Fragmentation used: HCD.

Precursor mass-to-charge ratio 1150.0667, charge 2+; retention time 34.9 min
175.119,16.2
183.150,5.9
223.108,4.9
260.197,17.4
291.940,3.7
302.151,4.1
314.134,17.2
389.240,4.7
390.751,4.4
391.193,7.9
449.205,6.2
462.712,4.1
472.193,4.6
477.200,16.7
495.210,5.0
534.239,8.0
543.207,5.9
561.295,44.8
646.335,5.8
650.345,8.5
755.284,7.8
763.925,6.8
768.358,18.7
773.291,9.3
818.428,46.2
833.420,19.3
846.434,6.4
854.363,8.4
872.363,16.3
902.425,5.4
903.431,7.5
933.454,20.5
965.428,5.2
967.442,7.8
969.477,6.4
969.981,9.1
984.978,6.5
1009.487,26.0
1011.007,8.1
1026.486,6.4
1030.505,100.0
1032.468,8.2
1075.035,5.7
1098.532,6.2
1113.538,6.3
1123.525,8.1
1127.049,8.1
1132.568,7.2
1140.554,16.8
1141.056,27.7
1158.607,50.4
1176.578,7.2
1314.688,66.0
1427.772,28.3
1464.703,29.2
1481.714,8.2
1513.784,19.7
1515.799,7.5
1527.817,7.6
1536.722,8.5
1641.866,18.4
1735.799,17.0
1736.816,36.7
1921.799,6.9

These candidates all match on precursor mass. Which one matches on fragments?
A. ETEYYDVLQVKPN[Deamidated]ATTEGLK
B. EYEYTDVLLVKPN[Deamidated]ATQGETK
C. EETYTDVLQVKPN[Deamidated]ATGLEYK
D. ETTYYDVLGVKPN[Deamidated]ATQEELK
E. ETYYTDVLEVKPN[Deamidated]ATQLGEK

(D)
Count of matched b and y ions: 1 for A, 2 for B, 1 for C, 15 for D and 6 for E.

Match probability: 0.99
Fragment annotation: [(260.197, "y2"), (389.240, "y3"), (646.335, "y5"), (818.428, "y7"), (933.454, "y8"), (1030.505, "y9"), (1158.607, "y10"), (1314.688, "y12"), (1427.772, "y13"), (763.925, "y14 2+"), (1641.866, "y15"), (495.210, "b4"), (773.291, "b6"), (872.363, "b7"), (1481.714, "b13"), (314.134, "b3-H2O"), (477.200, "b4-H2O"), (755.284, "b6-H2O"), (854.363, "b7-H2O"), (967.442, "b8-H2O"), (1123.525, "b10-H2O"), (1464.703, "b13-NH3"), (768.358, "b14-NH3 2+"), (1141.056, "prec-H2O 2+"), (543.207, "int TYYD")]